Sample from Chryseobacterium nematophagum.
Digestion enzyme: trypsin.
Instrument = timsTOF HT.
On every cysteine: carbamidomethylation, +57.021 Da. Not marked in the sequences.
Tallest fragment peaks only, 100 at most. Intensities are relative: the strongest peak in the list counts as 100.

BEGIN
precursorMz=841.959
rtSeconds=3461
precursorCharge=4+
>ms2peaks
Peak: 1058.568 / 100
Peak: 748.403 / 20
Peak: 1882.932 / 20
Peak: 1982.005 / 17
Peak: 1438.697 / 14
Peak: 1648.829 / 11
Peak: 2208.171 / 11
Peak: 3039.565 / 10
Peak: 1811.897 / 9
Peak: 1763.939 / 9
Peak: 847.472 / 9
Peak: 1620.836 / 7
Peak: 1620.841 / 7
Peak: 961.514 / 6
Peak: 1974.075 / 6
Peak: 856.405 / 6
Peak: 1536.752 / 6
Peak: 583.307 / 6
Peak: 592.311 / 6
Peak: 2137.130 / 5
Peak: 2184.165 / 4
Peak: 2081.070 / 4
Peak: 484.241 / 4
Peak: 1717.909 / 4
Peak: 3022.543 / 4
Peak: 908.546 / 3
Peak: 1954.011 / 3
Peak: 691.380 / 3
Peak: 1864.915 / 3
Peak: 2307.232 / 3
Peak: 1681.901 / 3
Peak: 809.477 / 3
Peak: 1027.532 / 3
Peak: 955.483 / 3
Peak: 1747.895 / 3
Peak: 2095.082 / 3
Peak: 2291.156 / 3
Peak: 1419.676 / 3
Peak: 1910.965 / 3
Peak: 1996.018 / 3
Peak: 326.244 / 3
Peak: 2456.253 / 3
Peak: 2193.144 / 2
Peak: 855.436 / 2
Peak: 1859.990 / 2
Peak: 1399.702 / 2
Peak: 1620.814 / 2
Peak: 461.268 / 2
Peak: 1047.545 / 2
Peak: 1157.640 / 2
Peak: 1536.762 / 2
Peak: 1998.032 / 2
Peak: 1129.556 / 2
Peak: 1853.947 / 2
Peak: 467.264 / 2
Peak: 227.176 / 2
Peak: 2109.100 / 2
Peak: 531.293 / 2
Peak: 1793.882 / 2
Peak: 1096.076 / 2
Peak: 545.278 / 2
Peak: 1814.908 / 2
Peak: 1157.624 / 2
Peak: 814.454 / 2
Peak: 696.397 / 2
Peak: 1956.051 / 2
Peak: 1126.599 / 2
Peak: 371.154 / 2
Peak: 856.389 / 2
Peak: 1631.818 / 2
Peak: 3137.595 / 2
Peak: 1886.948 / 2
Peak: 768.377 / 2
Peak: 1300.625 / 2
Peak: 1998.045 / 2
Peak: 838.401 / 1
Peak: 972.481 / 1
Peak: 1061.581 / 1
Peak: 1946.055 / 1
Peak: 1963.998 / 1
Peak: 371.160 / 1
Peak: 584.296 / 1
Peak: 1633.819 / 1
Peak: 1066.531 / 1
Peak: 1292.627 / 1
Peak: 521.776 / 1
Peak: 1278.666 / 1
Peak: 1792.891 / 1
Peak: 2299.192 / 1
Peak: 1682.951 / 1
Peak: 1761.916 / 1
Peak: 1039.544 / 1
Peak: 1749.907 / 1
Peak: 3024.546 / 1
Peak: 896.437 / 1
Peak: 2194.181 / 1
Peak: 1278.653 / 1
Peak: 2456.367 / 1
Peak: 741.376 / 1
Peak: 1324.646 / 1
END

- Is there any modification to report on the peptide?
  No reportable modification.

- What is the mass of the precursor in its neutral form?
  Take the m/z, subtract 1.00728, multiply what remains by 4, and you get 3363.807 Da.

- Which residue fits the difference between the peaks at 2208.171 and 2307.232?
  The residue mass of valine (V) is 99.068, which matches the gap of 99.061.

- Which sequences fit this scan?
  LLVPGSELVGTDPNTRNPIYAVPNVGVMSGIGK
Confidence in the match: very strong, 99%
Other possibilities: nothing close

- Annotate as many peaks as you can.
  461.268: y5
592.311: y6
691.380: y7
748.403: y8
847.472: y9
961.514: y10
1058.568: y11
1157.640: y12
2184.165: y21
2299.192: y22
1278.666: y25++
3039.565: y30
227.176: b2
326.244: b3
696.397: b7
809.477: b8
908.546: b9
1763.939: b17
1974.075: b19
2137.130: b20
2208.171: b21
2307.232: b22
3022.543: y30-NH3
1956.051: b19-H2O
1096.076: b21-NH3++
371.154: int PGSE
467.264: int PNVGV
484.241: int PGSEL
583.307: int PGSELV

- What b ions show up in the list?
  b2, b3, b7, b8, b9, b17, b19, b20, b21 and b22.

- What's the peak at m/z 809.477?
  The m/z 809.477 peak is b8, meaning the first 8 residues (LLVPGSEL), charge 1+.